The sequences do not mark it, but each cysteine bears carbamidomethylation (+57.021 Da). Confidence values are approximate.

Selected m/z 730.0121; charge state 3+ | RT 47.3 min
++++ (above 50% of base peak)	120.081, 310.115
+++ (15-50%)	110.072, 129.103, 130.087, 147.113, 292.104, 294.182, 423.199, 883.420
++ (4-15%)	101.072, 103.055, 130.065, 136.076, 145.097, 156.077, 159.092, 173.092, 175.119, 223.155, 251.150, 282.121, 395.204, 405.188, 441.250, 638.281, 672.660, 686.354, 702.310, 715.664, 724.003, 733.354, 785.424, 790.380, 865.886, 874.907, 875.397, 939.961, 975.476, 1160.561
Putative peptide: no reliable match
Neutral mass: 2187.014 Da

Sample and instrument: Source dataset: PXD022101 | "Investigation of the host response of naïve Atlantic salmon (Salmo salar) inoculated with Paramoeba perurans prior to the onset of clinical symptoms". Sample: Salmo salar. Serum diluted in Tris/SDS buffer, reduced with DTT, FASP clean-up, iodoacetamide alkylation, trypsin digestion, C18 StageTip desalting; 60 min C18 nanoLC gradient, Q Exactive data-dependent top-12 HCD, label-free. Digest: trypsin. Acquisition: HCD on Q Exactive.